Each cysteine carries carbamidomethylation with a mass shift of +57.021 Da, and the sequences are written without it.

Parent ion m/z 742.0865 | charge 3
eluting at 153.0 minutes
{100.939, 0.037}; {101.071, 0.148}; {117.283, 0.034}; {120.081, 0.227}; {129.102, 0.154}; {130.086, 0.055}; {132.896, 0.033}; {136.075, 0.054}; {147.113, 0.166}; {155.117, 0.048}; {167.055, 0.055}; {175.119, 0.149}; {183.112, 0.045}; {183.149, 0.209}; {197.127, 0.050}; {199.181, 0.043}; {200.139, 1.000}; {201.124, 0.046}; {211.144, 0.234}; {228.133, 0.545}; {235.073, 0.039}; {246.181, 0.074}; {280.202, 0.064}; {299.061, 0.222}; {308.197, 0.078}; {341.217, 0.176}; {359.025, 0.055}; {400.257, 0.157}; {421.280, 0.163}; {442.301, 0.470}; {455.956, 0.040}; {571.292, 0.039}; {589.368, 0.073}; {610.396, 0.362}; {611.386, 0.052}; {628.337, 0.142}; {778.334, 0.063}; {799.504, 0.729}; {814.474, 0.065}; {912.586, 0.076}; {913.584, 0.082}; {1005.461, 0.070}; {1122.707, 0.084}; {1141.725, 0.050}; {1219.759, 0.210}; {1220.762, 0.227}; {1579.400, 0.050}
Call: NILSSQSM(ox)QPPIIPLFPVVK
Match confidence: confident, 99%
Not ruled out: -
Elemental formula: C103H170N24O28S
Error: +1.8 ppm
Explained intensity: 75%
Taxon: Homo sapiens
Measured neutral mass: 2223.238 Da
Peak labels:
101.071: Imm-Q
120.081: Imm-F
129.102: y(1)-H2O
130.086: y(1)-NH3
147.113: y(1)
183.112: int LS-H2O
183.149: int PI-CO
197.127: int PV
200.139: a(2)
201.124: int LS
211.144: int PI
228.133: b(2)
235.073: int SM(ox)
246.181: y(2)
308.197: int PPI
341.217: b(3)
400.257: y(7)++
421.280: int PPII
442.301: y(4)
589.368: y(5)
610.396: y(11)++
799.504: y(7)
912.586: y(8)
913.584: y(8) 13C
1005.461: b(9)

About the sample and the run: The sample under study is from Homo sapiens. The sample: strain: primary erythroid progenitor (CFU-E) cells; material: whole cell lysate; clinical group: healthy donor; treatment: unstimulated, growth factor deprived; method: label-free LC-MS/MS, Q Exactive. The enzyme used for digestion was trypsin. Fragmentation type: HCD.